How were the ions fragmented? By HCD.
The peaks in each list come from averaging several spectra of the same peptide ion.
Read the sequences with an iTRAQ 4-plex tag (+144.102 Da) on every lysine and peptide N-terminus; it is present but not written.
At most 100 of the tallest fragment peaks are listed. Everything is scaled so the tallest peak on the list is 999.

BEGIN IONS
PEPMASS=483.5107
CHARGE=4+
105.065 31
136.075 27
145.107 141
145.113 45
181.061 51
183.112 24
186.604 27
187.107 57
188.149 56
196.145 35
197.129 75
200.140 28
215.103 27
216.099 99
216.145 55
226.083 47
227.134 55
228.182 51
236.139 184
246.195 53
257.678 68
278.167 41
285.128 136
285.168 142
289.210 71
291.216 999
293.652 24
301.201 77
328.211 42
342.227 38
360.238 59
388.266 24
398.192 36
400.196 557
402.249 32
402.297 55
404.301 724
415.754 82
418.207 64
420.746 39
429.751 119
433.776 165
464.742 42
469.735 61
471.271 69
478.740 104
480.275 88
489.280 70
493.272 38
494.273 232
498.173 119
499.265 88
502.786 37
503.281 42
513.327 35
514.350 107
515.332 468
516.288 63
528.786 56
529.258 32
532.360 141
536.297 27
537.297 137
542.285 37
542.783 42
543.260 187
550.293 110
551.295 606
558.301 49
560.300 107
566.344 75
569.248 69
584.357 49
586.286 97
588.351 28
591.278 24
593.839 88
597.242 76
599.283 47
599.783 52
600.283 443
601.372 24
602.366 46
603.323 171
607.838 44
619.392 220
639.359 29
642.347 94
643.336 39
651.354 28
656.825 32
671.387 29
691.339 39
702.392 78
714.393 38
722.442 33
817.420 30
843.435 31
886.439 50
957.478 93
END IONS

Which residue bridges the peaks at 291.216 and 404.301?
The gap comes to 113.085. The residue that fits is leucine or isoleucine (L/I), residue mass 113.084.

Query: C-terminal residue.
It is lysine (K).

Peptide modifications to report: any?
Yes, phosphorylation on S2.

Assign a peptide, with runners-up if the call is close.
AS(ph)DVSKENISQLK - high

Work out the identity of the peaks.
* 291.216 = y1
* 404.301 = y2
* 532.360 = y3
* 619.392 = y4
* 216.145 = b1
* 498.173 = b3
* 597.242 = b4
* 478.740 = b6(2+)
* 543.260 = b7(2+)
* 600.283 = b8(2+)
* 656.825 = b9(2+)
* 514.350 = y3-H2O
* 515.332 = y3-NH3
* 601.372 = y4-H2O
* 602.366 = y4-NH3
* 285.168 = b2-H3PO4
* 400.196 = b3-H3PO4
* 499.265 = b4-H3PO4
* 429.751 = b6-H3PO4(2+)
* 469.735 = b6-H2O(2+)
* 494.273 = b7-H3PO4(2+)
* 551.295 = b8-H3PO4(2+)
* 591.278 = b8-H2O(2+)
* 607.838 = b9-H3PO4(2+)
* 651.354 = b10-H3PO4(2+)
* 691.339 = b10-H2O(2+)
* 188.149 = a1
* 569.248 = a4
* 187.107 = int. VS
* 215.103 = int. DV
* 216.099 = int. SQ
* 342.227 = int. SK-H2O
* 360.238 = int. SK
* 402.249 = int. KE
* 471.271 = int. SKE-H2O
* 489.280 = int. SKE
* 516.288 = int. KEN
* 588.351 = int. VSKE
* 603.323 = int. SKEN
* 145.107 = whole tag

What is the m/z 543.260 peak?
The annotation at m/z 543.260 is b7(2+), which stands for the first 7 residues (ASDVSKE), charge 2+.

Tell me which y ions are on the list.
y1, y2, y3 and y4.